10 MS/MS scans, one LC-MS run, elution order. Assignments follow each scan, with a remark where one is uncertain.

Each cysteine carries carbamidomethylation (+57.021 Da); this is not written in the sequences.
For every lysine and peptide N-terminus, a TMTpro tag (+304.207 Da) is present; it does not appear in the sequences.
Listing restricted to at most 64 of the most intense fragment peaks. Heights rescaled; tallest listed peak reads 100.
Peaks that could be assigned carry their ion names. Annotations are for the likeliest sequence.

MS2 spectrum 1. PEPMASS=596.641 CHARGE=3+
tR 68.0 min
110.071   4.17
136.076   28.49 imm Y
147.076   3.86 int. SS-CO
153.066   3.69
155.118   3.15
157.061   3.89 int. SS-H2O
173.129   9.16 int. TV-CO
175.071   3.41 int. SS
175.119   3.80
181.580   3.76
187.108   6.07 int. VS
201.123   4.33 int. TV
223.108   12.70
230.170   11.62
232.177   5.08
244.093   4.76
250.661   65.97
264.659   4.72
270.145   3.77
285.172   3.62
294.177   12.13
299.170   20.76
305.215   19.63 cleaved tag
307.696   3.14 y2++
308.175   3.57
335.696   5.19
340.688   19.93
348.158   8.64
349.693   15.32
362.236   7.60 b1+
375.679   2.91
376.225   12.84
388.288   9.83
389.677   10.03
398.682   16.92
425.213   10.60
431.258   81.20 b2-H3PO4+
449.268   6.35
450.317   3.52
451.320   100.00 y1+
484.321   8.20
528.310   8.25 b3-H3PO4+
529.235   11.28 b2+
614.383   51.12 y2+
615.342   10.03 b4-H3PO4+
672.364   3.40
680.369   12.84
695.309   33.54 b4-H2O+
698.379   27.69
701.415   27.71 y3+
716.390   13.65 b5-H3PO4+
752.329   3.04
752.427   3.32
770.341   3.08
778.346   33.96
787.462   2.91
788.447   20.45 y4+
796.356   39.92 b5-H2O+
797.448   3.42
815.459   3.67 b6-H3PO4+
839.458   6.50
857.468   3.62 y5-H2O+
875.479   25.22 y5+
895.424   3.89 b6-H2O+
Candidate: GS(ph)PSTVSSSYK
Confidence: 99%
Protein: Neurofilament medium polypeptide (NEFM, P07197); Species: Homo sapiens; Observed mass: 1786.901 Da

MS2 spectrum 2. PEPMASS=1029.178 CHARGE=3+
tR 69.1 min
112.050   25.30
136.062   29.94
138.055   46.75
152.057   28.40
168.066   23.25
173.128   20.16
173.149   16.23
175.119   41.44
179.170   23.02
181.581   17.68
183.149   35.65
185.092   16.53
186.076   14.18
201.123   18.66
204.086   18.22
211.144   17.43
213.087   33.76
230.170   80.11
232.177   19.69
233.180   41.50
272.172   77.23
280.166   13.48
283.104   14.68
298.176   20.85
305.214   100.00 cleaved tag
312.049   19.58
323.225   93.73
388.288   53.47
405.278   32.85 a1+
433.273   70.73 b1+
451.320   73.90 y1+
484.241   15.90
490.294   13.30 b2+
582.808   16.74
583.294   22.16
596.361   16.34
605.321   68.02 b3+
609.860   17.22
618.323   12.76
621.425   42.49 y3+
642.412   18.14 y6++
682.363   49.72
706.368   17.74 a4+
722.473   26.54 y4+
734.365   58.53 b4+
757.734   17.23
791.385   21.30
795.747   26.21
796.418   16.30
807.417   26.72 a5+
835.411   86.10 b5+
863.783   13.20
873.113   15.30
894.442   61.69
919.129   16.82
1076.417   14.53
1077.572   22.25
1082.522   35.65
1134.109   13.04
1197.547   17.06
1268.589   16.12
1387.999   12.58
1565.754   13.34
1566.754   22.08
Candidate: QGDETPS(ph)TNNGSDDEKTGLK
Confidence: 45%
Also possible: QGDETPST(ph)NNGSDDEKTGLK 25%; QGDETPSTNNGS(ph)DDEKTGLK 15%
Positional isomers that this scan does not fully resolve.
Protein: Rab GTPase-activating protein 1 (RABGAP1, Q9Y3P9); Species: Homo sapiens; Observed mass: 3084.512 Da

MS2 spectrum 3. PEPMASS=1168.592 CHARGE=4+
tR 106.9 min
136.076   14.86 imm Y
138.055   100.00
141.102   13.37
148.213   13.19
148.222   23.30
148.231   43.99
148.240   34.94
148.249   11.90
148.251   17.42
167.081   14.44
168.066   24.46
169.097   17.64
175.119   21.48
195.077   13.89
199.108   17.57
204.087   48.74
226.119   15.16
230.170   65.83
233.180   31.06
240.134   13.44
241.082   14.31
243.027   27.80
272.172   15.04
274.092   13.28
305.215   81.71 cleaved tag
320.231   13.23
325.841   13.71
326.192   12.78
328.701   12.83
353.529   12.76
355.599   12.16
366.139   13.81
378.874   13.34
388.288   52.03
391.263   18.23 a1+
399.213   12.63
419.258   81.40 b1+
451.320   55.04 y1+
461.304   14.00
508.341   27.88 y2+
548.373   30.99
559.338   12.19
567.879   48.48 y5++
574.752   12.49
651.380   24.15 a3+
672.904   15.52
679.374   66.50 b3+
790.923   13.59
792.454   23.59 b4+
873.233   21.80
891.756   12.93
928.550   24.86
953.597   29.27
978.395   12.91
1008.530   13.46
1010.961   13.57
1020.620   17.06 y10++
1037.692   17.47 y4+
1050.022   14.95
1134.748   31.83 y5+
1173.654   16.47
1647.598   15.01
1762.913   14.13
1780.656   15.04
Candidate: NPYLLS(ph)EEEDDDVDGDVNVEKNETEPPKGK
Confidence: 90%
Protein: Ribosome quality control complex subunit NEMF (NEMF, O60524); Species: Homo sapiens; Observed mass: 4670.339 Da

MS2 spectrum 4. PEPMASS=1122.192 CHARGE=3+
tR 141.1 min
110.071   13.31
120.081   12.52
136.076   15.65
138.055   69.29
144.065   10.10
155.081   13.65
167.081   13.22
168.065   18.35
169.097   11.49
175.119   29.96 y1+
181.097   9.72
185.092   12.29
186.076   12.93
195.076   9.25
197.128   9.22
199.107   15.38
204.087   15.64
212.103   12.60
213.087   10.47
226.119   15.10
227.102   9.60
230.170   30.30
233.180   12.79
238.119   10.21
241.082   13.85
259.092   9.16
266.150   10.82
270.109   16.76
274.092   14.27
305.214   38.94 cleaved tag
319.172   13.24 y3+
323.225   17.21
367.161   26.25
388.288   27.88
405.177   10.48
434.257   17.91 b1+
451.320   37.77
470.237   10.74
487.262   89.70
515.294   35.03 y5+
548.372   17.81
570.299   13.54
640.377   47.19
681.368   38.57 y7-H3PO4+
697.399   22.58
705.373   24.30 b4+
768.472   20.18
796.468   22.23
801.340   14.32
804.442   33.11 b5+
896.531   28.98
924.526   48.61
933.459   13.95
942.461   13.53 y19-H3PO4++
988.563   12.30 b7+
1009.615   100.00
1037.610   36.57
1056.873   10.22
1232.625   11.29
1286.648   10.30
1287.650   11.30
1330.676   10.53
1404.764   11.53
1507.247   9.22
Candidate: EVGDVIALS(ph)DITSSGAADRSQEPS(ph)PVGSR
Confidence: 85%
Protein: Protein Aster-A (GRAMD1A, Q96CP6); Species: Homo sapiens; Observed mass: 3363.554 Da

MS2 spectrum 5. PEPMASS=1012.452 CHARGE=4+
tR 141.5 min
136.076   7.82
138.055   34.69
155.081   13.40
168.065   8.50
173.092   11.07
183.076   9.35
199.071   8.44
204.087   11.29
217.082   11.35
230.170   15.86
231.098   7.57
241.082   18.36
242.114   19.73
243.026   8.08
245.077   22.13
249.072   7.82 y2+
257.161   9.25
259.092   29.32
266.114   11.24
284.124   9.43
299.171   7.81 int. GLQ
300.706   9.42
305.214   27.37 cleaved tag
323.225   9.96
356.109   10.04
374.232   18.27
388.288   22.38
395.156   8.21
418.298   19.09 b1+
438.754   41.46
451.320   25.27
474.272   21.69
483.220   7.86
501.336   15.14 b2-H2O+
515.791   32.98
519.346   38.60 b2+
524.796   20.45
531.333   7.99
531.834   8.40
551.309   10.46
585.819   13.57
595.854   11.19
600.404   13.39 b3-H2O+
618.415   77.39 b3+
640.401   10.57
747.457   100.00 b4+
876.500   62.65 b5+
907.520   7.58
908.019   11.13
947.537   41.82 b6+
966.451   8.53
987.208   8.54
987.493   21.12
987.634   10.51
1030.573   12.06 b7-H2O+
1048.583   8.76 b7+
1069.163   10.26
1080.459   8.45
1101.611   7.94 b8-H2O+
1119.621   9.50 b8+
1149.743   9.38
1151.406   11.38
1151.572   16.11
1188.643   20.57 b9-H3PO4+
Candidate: LTVEEATAS(ph)VSEGGGLQGISM(ox)KDSDEEDEEDD
Confidence: 50%
Also possible: LTVEEATASVS(ph)EGGGLQGISM(ox)KDSDEEDEEDD 15%; LTVEEATASVSEGGGLQGISM(ox)KDS(ph)DEEDEEDD 15%; LTVEEATASVSEGGGLQGIS(ph)M(ox)KDSDEEDEEDD 10%
Positional isomers that this scan does not fully resolve.
Protein: Calcium-dependent secretion activator 1 (CADPS, Q9ULU8); Species: Homo sapiens; Observed mass: 4045.779 Da

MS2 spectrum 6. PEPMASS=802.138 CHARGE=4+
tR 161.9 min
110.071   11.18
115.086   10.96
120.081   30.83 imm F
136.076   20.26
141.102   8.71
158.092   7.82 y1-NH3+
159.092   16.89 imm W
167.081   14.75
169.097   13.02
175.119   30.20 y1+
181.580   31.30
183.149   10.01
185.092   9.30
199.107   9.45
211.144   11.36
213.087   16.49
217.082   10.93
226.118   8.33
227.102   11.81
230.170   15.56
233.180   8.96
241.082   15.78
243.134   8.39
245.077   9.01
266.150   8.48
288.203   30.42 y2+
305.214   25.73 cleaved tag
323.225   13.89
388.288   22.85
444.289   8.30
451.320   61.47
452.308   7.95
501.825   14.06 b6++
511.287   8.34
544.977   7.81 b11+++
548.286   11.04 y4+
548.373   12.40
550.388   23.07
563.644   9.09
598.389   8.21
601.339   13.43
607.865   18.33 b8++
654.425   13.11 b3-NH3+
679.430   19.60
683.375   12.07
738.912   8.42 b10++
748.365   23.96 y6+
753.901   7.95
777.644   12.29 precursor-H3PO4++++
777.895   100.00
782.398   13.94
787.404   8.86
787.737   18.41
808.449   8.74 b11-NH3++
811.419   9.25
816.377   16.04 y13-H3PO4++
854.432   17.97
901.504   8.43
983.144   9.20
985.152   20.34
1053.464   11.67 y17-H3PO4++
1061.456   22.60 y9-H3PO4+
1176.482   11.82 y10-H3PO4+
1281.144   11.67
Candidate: RPLFLAPDFDRWLDES(ph)DAEMELR
Confidence: 90%
Protein: Very-long-chain (3R)-3-hydroxyacyl-CoA dehydratase 3 (HACD3, Q9P035); Species: Homo sapiens; Observed mass: 3204.523 Da

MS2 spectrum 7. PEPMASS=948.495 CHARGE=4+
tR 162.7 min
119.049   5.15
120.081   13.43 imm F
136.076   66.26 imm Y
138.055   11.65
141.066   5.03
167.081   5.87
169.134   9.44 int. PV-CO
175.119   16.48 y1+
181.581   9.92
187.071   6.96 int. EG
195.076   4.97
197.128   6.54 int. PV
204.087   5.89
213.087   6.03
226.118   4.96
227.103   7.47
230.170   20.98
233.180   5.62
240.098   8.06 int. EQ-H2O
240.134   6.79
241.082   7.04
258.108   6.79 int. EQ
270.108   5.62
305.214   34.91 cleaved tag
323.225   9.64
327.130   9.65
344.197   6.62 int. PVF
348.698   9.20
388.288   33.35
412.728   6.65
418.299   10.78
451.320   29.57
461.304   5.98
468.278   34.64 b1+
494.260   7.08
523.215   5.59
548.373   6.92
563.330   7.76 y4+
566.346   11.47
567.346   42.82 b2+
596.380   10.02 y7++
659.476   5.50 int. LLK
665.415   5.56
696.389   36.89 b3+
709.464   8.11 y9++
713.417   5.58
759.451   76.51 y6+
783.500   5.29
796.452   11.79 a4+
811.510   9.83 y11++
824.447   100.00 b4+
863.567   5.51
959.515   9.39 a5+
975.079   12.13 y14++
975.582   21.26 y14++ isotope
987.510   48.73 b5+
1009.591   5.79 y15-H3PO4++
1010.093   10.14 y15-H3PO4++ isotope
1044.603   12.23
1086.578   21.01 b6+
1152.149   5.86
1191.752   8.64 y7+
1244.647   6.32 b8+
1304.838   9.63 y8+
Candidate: YVEQYVGTEGASSS(ph)PTEGFLLKPVFLQR
Confidence: 90%
Protein: Paired amphipathic helix protein Sin3b (SIN3B, O75182); Species: Homo sapiens; Observed mass: 3789.951 Da

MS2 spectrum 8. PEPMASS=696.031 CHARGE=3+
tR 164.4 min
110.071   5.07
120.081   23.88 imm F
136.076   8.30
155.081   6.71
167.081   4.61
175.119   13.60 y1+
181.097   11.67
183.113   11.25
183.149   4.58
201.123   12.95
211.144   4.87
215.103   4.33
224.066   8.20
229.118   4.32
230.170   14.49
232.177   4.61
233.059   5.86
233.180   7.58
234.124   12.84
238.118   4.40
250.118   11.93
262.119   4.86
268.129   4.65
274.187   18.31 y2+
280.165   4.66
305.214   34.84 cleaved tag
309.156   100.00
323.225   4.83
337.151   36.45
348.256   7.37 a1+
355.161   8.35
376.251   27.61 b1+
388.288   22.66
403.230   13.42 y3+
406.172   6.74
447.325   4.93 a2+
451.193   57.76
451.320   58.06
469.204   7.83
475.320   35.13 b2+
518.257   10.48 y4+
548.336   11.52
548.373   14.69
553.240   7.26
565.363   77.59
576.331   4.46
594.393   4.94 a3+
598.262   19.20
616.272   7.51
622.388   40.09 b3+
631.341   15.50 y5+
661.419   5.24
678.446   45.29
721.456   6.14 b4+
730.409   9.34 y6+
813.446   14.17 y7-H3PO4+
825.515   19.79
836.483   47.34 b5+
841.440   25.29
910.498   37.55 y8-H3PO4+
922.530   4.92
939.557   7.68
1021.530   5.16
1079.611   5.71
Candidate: AVFVDLEPT(ph)VIDEVR
Confidence: 99%
Observed mass: 2085.071 Da

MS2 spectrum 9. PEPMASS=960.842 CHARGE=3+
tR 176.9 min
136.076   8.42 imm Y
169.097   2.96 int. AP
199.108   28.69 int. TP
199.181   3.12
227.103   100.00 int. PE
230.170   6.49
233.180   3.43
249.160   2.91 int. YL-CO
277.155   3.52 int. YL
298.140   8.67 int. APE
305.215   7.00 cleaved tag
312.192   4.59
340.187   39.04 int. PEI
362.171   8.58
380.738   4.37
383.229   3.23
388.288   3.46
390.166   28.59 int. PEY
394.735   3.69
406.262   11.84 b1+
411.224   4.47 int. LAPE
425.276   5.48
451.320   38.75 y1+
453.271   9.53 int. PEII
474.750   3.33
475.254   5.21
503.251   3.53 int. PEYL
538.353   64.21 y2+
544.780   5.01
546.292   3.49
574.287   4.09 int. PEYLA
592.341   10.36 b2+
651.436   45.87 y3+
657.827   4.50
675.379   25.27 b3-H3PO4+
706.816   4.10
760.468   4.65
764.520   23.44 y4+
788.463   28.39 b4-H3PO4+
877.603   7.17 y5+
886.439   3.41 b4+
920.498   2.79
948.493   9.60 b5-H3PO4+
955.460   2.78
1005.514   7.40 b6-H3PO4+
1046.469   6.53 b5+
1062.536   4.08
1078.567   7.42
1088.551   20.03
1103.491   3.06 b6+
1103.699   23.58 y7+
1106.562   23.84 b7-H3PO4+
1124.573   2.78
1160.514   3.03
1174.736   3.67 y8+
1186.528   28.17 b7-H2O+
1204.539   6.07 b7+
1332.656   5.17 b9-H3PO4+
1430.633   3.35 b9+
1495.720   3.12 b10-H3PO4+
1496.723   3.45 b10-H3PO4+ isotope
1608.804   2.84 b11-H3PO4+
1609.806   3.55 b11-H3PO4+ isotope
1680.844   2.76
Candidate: TWT(ph)LCGTPEYLAPEIILSK
Confidence: 99%
Observed mass: 2879.504 Da

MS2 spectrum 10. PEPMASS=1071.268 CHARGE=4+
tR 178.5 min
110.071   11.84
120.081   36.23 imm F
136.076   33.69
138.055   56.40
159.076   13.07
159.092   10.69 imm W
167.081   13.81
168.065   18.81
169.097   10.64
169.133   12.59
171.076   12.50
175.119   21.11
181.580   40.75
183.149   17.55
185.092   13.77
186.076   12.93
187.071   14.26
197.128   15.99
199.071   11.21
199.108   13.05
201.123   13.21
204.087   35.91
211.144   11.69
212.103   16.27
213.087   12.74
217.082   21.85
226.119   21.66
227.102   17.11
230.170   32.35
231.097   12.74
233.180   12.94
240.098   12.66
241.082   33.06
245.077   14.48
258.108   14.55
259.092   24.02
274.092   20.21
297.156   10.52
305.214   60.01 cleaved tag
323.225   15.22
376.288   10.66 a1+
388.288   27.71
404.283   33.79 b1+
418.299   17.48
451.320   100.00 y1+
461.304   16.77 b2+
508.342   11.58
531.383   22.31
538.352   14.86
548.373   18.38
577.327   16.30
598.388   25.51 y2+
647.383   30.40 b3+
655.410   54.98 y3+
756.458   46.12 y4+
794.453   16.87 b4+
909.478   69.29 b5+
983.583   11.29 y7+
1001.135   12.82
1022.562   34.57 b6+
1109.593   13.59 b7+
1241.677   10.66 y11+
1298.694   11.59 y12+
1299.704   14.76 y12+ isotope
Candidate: VGWFDLSTS(ph)GSSFDNGPSSASELASLGGGGSGGLTGFK
Confidence: 15%
Also possible: VGWFDLSTSGS(ph)SFDNGPSSASELASLGGGGSGGLTGFK 10%; VGWFDLSTSGSS(ph)FDNGPSSASELASLGGGGSGGLTGFK 10%; VGWFDLST(ph)SGSSFDNGPSSASELASLGGGGSGGLTGFK 10%
Positional isomers that this scan does not fully resolve.
Observed mass: 4281.043 Da

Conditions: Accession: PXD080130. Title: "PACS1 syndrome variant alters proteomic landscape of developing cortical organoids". Taxon: Homo sapiens. Recorded for this sample: material: cortical organoids. Proteolysis: trypsin. Spectra from Orbitrap Fusion Lumos, fragmentation method HCD.